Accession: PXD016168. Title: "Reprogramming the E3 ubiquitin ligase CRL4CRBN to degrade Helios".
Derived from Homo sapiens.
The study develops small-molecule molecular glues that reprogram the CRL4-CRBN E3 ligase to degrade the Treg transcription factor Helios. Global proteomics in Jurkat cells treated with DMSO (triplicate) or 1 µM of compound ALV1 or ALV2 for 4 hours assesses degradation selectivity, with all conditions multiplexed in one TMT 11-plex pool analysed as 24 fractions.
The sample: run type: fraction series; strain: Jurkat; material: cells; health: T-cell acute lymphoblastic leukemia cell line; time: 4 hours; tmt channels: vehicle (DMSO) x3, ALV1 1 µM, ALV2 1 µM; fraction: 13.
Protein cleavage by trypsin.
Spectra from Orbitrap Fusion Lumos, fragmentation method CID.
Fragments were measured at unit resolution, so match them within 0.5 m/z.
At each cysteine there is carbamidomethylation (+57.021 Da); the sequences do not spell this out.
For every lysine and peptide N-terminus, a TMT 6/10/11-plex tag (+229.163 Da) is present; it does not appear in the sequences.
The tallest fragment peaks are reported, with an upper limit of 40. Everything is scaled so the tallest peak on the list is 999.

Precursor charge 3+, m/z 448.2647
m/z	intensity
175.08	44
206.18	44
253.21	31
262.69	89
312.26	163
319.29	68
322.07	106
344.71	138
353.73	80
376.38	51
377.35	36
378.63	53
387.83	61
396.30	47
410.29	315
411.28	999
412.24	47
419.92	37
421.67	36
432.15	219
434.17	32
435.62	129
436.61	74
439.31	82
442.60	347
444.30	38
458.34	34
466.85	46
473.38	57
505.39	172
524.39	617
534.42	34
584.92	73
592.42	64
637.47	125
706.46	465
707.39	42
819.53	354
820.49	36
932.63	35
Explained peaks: {"175.08": "y1 +R", "312.26": "y2 +H", "411.28": "y3 +V", "206.18": "y3^2+", "524.39": "y4 +I", "262.69": "y4^2+", "637.47": "y5 +L", "319.29": "y5^2+", "376.38": "y6^2+ +N", "419.92": "y7^2+ +S", "377.35": "b1 +F", "505.39": "b2 +Q", "592.42": "b3 +S", "706.46": "b4 +N", "353.73": "b4^2+", "819.53": "b5 +L", "410.29": "b5^2+", "932.63": "b6 +I", "466.85": "b6^2+", "584.92": "b8^2+ +VH", "344.71": "b4-H2O^2+", "442.60": "precursor-H2O^3+", "412.24": "y3 isotope", "707.39": "b4 isotope", "820.49": "b5 isotope"}
Best match: FQSNLIVHR [very strong, 99%]
Mods: only the fixed ones
Explained intensity: 81%
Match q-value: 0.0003